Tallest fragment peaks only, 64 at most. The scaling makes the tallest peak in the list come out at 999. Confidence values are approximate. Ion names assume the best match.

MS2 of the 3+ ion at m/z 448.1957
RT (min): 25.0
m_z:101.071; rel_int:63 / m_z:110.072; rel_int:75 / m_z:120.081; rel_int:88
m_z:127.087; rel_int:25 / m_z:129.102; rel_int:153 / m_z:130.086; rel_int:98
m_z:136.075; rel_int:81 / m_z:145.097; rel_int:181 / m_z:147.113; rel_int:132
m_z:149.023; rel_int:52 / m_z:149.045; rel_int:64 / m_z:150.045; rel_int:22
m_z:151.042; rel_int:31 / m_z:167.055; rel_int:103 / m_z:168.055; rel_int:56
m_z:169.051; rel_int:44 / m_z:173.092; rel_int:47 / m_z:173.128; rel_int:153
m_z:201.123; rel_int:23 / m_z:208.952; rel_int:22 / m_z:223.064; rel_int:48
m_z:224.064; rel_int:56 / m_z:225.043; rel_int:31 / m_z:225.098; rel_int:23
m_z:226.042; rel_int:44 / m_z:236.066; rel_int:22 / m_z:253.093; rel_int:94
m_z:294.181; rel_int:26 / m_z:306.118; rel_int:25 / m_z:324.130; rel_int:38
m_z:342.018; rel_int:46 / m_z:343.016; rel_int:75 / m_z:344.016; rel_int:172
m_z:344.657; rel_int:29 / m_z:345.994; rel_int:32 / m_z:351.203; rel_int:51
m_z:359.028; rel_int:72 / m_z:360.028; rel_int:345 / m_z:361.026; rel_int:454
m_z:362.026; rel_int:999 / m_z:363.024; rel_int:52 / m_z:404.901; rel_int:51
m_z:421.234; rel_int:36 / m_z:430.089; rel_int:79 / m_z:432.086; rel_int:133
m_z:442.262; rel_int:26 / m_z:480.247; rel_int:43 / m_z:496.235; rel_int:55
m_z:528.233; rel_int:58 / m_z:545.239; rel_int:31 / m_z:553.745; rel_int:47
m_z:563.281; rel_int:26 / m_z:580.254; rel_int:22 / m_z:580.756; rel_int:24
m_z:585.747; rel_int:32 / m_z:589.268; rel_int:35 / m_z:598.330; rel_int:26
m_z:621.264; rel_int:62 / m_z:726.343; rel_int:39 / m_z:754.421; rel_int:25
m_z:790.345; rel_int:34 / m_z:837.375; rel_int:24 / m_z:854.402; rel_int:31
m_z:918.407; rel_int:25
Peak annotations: y1 (147.113); y2 (294.181); y3 (351.203); y4 (480.247); y6 (790.345); y7 (918.407); y8²⁺ (528.233); y9²⁺ (585.747); y10²⁺ (621.264); b2 (173.092); y1-H2O (129.102); y1-NH3 (130.086); y5-CH4SO (563.281); y6-CH4SO (726.343); y7-CH4SO (854.402); y8-CH4SO²⁺ (496.235); y9-CH4SO²⁺ (553.745); y10-CH4SO²⁺ (589.268); a2 (145.097); imm(Q) (101.071); imm(H) (110.072); imm(F) (120.081); imm(Y) (136.075)
Candidates, best first: {"TADHQYM[Oxidation]EGFK": "very strong"}
Modifications: oxidation on M7; Formula: C58H83N15O20S; Calculated monoisotopic mass: 1341.5660 Da; Precursor error: -0.5 ppm; Explained intensity: 28%; Backbone bonds with an ion: 9 of 10; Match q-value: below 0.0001; Neutral mass: 1341.565 Da; Residues whose order the peaks leave open: Y6-M7

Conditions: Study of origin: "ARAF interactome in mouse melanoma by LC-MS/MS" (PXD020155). This one is from Mus musculus. Recorded for this sample: strain: NRAS-mutated mouse melanoma cells; material: cultured melanoma cells; medium: HAM F-12 with 10% fetal bovine serum; extract: anti-ARAF immunoprecipitation, on-bead tryptic digest. The proteins had been digested by trypsin. Fragmentation: HCD; instrument: Q Exactive HF-X.